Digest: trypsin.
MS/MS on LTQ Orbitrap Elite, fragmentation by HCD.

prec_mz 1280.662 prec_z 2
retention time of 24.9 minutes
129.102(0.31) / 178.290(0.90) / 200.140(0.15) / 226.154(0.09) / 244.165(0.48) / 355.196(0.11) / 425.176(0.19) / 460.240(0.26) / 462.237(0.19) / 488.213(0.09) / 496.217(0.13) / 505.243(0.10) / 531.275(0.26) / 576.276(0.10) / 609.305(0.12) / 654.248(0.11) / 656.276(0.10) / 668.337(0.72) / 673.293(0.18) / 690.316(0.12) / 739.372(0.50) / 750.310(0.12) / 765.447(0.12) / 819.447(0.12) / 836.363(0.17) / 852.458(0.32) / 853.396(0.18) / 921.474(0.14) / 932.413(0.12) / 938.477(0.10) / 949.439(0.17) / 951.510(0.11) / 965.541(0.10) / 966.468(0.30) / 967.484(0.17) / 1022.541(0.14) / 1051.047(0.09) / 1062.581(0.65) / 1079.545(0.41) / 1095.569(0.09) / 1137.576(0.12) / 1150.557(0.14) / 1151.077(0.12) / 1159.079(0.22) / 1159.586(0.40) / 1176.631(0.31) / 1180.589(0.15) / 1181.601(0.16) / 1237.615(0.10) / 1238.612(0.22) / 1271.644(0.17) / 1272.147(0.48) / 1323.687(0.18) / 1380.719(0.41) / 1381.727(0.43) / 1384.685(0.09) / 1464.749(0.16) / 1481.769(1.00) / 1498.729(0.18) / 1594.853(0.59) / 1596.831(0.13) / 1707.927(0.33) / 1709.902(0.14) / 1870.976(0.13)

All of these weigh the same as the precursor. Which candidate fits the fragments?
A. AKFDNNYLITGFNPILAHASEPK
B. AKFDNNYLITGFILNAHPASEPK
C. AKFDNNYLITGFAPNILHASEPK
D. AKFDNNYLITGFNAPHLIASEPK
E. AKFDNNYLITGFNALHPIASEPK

(A)
b and y ions matched to peaks: 28 for A, 22 for B, 23 for C, 24 for D and 24 for E.

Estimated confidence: 0.99
Peak assignments: 129.102 (y1-H2O); 200.140 (b2); 226.154 (y2-H2O); 244.165 (y2); 355.196 (y3-H2O); 425.176 (internal-HASE); 460.240 (y4); 462.237 (b4); 531.275 (y5); 576.276 (b5); 668.337 (y6); 673.293 (b6-NH3); 690.316 (b6); 739.372 (y7); 836.363 (b7-NH3); 852.458 (y8); 853.396 (b7); 938.477 (b17-NH3++); 949.439 (b8-NH3); 965.541 (y9); 966.468 (b8); 1051.047 (b19++); 1062.581 (y10); 1079.545 (b9); 1150.557 (b21-NH3++); 1159.079 (b21++); 1159.586 (b21++ M+1); 1176.631 (y11); 1180.589 (b10); 1181.601 (b10 M+1); 1237.615 (b11); 1271.644 (precursor-H2O++); 1272.147 (precursor-NH3++); 1323.687 (y12); 1380.719 (y13); 1381.727 (y13 M+1); 1384.685 (b12); 1464.749 (y14-NH3); 1481.769 (y14); 1498.729 (b13); 1594.853 (y15); 1707.927 (y16); 1870.976 (y17)